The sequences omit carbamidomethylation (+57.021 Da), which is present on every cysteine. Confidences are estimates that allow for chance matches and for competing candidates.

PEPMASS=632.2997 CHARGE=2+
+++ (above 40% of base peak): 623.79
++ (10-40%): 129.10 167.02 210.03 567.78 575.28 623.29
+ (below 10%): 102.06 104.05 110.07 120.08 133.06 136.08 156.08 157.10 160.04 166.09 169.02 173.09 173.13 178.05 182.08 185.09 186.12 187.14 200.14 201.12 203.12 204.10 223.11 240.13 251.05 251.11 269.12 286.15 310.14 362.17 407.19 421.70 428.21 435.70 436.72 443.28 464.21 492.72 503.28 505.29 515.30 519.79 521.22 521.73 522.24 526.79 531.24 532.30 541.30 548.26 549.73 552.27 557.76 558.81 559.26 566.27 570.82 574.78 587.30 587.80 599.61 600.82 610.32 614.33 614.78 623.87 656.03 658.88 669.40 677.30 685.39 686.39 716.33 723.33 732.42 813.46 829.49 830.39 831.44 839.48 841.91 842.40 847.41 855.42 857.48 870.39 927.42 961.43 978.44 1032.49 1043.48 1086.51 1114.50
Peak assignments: a1 = 102.06, M immonium = 104.05, y1 = 133.06, y2 = 204.10, b2-17 = 269.12, b2 = 286.15, b7-17(2+) = 428.21, b7(2+) = 436.72, b9-17(2+) = 522.24, y5-17 = 531.24, y5 = 548.26, b10-17(2+) = 557.76, y10-17(2+) = 559.26, b10(2+) = 566.27, y10(2+) = 567.78, b5 = 587.30, prec-18(2+) = 623.29, prec-17(2+) = 623.79, y6 = 677.30, b6 = 716.33, y8-17 = 830.39, y8 = 847.41, b7-17 = 855.42, y9-17 = 961.43, y9 = 978.44, b9-17 = 1043.48, b10-17 = 1114.50
Leading candidate: ERMGLERMGAN
How sure: 99%
Alternative assignments: none found
Modified residues: none
Calculated mass: 1262.5860 Da
Mass error: -0.9 ppm
Explained intensity: 44%
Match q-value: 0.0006
Protein match: Heterogeneous nuclear ribonucleoprotein M (HNRNPM, P52272)
Cleavage: one end was not made by the enzyme
Order not shown by the fragments: G4-L5, M8-G9

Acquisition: The specimen is from Homo sapiens. The sample: material: prefrontal cortex, sarkosyl-insoluble filament extract; clinical group: FTLD-TDP type C; extract: sarkosyl-insoluble, chymotrypsin digest; fraction: 2. The peptides result from digestion with chymotrypsin. Precursors were fragmented using HCD; instrument: Q Exactive Plus.